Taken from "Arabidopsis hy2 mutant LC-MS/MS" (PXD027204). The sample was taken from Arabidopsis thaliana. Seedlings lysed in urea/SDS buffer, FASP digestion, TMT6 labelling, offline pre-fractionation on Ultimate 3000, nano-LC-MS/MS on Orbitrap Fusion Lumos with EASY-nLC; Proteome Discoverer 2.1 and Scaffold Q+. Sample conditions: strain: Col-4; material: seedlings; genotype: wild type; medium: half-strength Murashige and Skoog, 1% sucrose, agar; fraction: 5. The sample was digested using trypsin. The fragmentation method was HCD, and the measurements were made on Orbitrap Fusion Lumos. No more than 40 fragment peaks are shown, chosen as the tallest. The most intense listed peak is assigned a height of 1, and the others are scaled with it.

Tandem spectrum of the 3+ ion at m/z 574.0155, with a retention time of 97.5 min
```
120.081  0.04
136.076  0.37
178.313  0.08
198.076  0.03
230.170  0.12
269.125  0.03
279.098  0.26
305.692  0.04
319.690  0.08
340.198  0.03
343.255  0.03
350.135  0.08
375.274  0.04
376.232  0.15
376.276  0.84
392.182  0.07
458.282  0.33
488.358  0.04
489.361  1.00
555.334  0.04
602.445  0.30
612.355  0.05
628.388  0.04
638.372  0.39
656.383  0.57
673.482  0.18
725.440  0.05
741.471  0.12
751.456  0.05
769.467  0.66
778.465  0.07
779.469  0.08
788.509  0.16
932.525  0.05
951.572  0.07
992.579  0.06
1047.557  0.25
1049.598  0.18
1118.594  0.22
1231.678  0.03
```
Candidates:
1) (tmt)-LDPTIYDALIK(tmt), probability 0.99
Mods: a TMT 6/10/11-plex tag on the N-terminus and a TMT 6/10/11-plex tag on K11
Formula: C75[13C]8H136N14[15N]2O22
Calculated mass: 1719.0224 Da
Explained intensity: 85%
Cleavages seen: 10 of 10
Neutral mass: 1719.025 Da
Peak labels:
- imm(Y), 136.076
- whole tag, 230.170
- int. YD, 279.098
- b1+, 343.255
- int. YDA, 350.135
- y1+, 376.276
- int. IYD, 392.182
- b2+, 458.282
- y2+, 489.361
- b3+, 555.334
- y3+, 602.445
- a4+, 628.388
- b4-H2O+, 638.372
- b4+, 656.383
- y4+, 673.482
- a5+, 741.471
- b5-H2O+, 751.456
- b5+, 769.467
- y5+, 788.509
- b6+, 932.525
- y6+, 951.572
- b7+, 1047.557
- b8+, 1118.594
- b9+, 1231.678